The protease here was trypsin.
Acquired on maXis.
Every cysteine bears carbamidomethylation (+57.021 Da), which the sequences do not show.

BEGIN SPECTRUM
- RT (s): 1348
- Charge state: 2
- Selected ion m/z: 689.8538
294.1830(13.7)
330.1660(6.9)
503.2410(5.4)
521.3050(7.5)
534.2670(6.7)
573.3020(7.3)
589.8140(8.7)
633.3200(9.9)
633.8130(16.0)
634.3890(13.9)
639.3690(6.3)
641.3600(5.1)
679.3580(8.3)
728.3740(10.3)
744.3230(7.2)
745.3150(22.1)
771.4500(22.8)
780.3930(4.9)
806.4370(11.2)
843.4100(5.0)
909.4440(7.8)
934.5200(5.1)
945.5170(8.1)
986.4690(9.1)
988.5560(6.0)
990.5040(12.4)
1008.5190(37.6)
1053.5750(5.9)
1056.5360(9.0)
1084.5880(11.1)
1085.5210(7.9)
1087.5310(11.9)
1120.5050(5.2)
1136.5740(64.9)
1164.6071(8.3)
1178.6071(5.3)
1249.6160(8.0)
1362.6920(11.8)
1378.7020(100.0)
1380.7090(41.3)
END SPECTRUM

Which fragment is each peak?
precursor 1378.7020, y9 1136.5740, y6 771.4500, b6 745.3150, y5 634.3890, y2 294.1830, y10^2 633.3200, b8 986.4690, b9 1085.5210, y4 521.3050, a3 330.1660, b9-H2O^2 534.2670, y7 934.5200

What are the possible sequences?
{"LEDSYHLQVFK": "99%"}

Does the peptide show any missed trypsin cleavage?
It has none.

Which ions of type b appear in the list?
b6, b8 and b9.

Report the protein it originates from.
Spectrin alpha chain, erythrocytic 1 (SPTA1, P02549), residues 49 to 59.